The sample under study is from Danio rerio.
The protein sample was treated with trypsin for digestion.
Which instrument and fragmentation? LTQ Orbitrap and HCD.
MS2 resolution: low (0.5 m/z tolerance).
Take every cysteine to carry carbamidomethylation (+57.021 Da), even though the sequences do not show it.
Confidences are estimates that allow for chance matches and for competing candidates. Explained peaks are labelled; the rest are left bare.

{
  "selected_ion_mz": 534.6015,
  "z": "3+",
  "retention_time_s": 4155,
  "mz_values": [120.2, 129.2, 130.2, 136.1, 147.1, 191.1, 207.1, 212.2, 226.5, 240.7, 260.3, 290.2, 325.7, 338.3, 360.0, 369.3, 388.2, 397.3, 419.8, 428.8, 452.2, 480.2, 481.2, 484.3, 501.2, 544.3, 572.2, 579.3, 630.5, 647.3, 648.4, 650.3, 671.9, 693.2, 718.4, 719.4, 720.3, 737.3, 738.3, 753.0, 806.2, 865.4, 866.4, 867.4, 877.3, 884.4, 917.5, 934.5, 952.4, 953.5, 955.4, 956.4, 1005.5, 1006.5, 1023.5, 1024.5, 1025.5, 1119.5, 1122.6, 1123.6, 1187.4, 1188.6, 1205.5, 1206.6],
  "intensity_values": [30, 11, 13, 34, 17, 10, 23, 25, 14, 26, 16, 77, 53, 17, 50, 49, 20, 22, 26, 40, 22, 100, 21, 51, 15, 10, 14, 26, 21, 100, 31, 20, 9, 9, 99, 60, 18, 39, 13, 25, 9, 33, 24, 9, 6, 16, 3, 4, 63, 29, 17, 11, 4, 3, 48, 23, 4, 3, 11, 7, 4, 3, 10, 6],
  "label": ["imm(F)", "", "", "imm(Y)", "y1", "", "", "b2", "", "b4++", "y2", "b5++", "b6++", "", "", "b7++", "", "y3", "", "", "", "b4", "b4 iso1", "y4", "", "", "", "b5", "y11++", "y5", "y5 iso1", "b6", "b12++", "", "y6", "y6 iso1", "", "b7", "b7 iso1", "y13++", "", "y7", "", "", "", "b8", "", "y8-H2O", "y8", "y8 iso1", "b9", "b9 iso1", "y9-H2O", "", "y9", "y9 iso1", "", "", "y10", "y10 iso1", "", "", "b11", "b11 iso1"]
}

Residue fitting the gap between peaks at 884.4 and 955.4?
The gap comes to 71.0. The residue that fits is alanine (A), residue mass 71.0.

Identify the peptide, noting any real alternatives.
* PNMHVASFAYSHIK [very high]

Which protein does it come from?
Vitellogenin 6 precursor (vtg6, A0A8M1NG90), residues 590 to 603 (shared; other genes: 4).

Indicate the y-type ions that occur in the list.
y1, y2, y3, y4, y5, y6, y7, y8, y9, y10, y11 and y13.

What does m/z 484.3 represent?
The peak at m/z 484.3 comes from y4, that is, the last 4 residues (SHIK), charge 1+.